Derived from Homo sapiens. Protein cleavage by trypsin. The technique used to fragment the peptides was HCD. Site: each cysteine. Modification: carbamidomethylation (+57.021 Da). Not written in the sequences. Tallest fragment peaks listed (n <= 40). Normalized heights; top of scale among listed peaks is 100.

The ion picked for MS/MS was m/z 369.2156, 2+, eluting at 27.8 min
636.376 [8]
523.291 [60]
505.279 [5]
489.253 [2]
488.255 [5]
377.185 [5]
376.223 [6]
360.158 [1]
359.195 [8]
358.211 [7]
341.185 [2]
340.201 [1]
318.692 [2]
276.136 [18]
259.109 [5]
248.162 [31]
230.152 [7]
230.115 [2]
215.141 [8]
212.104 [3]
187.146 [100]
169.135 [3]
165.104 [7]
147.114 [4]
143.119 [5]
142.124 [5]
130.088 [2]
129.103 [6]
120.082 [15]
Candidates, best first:
  TLFQTK	99%
Elemental formula: C34H56N8O10
Error: +6.4 ppm
Intensity explained: 89%
Bond coverage: 5 of 5
From protein: CTP synthase 1 (CTPS1, P17812)
Organism: Homo sapiens
Measured neutral mass: 736.417 Da
Order taken from the database: none
Fragment annotation: y(1) +K (147.114), y(2) +T (248.162), y(3) +Q (376.223), y(4) +F (523.291), y(5) +L (636.376), y(5)²⁺ (318.692), b(2) +TL (215.141), y(1)-H2O (129.103), y(1)-NH3 (130.088), y(2)-H2O (230.152), y(3)-H2O (358.211), y(3)-NH3 (359.195), y(4)-H2O (505.279), a(2) (187.146), QT-H2O internal (212.104), QT internal (230.115), FQ internal (276.136), FQT internal (377.185), imm. F (120.082)